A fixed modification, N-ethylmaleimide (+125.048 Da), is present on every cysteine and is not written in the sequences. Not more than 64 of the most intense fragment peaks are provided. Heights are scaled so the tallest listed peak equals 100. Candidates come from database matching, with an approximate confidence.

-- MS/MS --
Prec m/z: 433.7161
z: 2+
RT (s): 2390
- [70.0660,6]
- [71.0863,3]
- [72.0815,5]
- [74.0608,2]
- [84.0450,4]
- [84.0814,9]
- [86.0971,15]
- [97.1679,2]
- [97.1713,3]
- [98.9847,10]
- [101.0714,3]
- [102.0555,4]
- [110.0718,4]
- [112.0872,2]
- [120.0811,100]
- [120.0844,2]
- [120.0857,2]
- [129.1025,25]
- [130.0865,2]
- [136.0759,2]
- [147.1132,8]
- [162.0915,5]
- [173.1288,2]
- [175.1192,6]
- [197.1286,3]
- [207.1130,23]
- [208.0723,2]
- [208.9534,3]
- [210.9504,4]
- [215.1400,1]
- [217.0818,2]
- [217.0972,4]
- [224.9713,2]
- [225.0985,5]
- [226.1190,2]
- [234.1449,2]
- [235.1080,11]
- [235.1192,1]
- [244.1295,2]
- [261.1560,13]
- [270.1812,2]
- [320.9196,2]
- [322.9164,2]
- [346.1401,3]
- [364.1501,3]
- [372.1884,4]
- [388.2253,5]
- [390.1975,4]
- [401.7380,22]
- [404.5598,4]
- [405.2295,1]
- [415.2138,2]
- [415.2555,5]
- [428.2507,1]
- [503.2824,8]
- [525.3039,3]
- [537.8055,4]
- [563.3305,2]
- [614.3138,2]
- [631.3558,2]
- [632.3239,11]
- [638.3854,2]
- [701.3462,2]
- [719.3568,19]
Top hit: FSEIENK
Match confidence: 0.99
Error: -0.6 ppm | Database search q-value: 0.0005 | From protein: Insulin-degrading enzyme (Ide, P22817) | Protein positions: 248-254 | Species: Drosophila melanogaster | Observed mass: 865.418 Da
Peak labels: 84.0450 -> imm E-H2O | 84.0814 -> imm K-NH3 | 86.0971 -> imm L/I | 102.0555 -> imm E | 120.0811 -> imm F | 129.1025 -> y_1-H2O | 130.0865 -> y_1-NH3 | 147.1132 -> y_1 | 207.1130 -> a_2 | 217.0818 -> int(SE) | 217.0972 -> b_2-H2O | 235.1080 -> b_2 | 244.1295 -> y_2-NH3 | 261.1560 -> y_2 | 346.1401 -> b_3-H2O | 364.1501 -> b_3 | 372.1884 -> y_3-H2O | 390.1975 -> y_3 | 503.2824 -> y_4 | 614.3138 -> y_5-H2O | 632.3239 -> y_5 | 701.3462 -> y_6-H2O | 719.3568 -> y_6

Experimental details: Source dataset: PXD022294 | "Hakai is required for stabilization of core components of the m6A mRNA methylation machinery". Organism: Drosophila melanogaster. Recorded for this sample: strain: S2R+; material: cells; genotype: control knockdown (lacZ dsRNA). The proteins had been digested by trypsin. Setup: Q Exactive Plus, HCD.